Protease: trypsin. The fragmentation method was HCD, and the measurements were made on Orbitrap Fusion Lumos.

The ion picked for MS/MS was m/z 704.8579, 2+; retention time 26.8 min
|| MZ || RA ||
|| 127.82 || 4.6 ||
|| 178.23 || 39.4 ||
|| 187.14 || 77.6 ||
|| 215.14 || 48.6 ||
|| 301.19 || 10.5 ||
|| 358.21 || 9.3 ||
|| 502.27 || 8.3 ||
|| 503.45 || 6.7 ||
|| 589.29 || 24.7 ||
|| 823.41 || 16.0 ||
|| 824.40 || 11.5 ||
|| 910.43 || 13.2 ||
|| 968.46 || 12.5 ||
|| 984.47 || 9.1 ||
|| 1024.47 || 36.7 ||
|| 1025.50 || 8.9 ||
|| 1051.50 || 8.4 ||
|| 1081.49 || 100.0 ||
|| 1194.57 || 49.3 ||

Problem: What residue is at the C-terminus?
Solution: The residue is lysine (K).

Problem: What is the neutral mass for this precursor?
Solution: Mass (neutral) 1407.701 Da, computed as (m/z − 1.00728) × 2.

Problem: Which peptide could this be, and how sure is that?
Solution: TLLGGGSSFSSGGPGK
Chance of being right: 0.99

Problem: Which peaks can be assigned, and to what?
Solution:
* 301.19 = y3
* 358.21 = y4
* 502.27 = y6
* 589.29 = y7
* 910.43 = y10
* 1024.47 = y12
* 1081.49 = y13
* 1194.57 = y14
* 215.14 = b2
* 1051.50 = b12
* 187.14 = a2

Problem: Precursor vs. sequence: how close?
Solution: The computed m/z is 704.8570; the error is therefore +1.3 ppm.

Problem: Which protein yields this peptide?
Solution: Uncharacterized protein (I4F81_001935, A0ACC3BP12, Pyropia yezoensis), residues 347 to 362.

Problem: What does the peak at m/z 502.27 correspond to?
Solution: The signal at m/z 502.27 is annotated y6: the last 6 residues (SGGPGK), charge 1+.